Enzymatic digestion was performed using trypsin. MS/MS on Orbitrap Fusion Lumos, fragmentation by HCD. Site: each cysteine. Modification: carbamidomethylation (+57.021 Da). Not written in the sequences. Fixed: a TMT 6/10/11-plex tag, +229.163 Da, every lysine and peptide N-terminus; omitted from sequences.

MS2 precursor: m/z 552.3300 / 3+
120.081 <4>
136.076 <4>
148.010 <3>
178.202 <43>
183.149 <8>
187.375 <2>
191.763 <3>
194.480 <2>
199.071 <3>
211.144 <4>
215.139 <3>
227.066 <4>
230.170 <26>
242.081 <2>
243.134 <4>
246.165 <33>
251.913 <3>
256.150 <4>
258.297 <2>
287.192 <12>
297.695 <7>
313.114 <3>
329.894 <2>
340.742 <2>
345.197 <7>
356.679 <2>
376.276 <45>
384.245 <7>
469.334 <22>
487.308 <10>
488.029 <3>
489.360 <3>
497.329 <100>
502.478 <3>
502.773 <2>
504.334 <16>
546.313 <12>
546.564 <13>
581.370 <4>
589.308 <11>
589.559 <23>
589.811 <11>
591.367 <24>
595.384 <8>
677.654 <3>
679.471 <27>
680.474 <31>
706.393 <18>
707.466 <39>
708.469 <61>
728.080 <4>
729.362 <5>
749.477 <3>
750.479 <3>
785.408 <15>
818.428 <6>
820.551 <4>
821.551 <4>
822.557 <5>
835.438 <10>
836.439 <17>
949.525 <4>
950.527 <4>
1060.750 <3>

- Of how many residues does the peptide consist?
  11 residues.

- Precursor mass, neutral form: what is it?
  1653.968 Da; that is (m/z − 1.00728) times 3.

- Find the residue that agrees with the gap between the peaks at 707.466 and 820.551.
  With a residue mass of 113.084, leucine or isoleucine (L/I) matches the gap of 113.085.

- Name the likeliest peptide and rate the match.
  GPLPIIEDSQK [confident]

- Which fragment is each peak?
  {"whole tag": 230.170, "b1+": 287.192, "y1+": 376.276, "b2+": 384.245, "a3+": 469.334, "y2-NH3+": 487.308, "b3+": 497.329, "y2+": 504.334, "y3+": 591.367, "a5+": 679.471, "y4+": 706.393, "b5+": 707.466, "b6+": 820.551, "y5+": 835.438}

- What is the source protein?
  Cytochrome P450 2C44 (Cyp2c23, E9Q5K4), residues 102 to 112.

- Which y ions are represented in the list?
  y1, y2, y3, y4 and y5.

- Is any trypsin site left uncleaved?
  None present.

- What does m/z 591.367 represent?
  The peak at m/z 591.367 is assigned to y3+, which represents the last 3 residues (SQK), charge 1+.